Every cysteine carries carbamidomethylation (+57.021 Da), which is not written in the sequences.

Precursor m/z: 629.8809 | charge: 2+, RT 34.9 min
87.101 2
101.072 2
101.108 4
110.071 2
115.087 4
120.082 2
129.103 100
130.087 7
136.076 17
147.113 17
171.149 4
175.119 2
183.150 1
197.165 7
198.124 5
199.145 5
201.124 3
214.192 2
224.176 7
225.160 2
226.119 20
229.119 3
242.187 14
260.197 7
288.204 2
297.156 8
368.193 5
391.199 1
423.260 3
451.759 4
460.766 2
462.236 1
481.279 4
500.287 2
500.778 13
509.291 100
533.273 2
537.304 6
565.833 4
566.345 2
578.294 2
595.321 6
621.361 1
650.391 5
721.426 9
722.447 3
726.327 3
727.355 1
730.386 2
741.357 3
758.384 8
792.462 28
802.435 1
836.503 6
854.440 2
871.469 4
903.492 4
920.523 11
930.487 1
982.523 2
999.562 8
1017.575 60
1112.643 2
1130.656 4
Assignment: KLPQAALNYIK (99%)
Mods: none
Formula: C59H99N15O15
Calculated mass: 1257.7445 Da
Intensity explained: 87%
From protein: Adenylosuccinate synthetase 2 (purA2, Q7MAX9)
Location: 391-401
Protein's organism: Photorhabdus laumondii
Observed mass: 1257.747 Da
Fragment assignments: 147.113 (y1 +K); 260.197 (y2 +I); 423.260 (y3 +Y); 537.304 (y4 +N); 650.391 (y5 +L); 721.426 (y6 +A); 792.462 (y7 +A); 920.523 (y8 +Q); 460.766 (y8²⁺); 1017.575 (y9 +P); 509.291 (y9²⁺); 1130.656 (y10 +L); 565.833 (y10²⁺); 242.187 (b2 +KL); 836.503 (b8); 999.562 (b9 +Y); 500.287 (b9²⁺); 1112.643 (b10 +I); 129.103 (y1-H2O); 130.087 (y1-NH3); 903.492 (y8-NH3); 500.778 (y9-NH3²⁺); 224.176 (b2-H2O); 225.160 (b2-NH3); 101.108 (a1); 214.192 (a2); 198.124 (internal PQ-CO); 226.119 (internal PQ); 297.156 (internal PQA); 368.193 (internal PQAA); 391.199 (internal LNY); 462.236 (internal ALNY); 481.279 (internal PQAAL); 595.321 (internal PQAALN); 101.072 (Q immonium); 136.076 (Y immonium); 566.345 (y10²⁺ isotope)

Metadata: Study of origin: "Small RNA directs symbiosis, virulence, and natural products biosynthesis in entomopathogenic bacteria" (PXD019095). Taxon: Photorhabdus laumondii. Digested with trypsin. What were the spectra measured on? Q Exactive.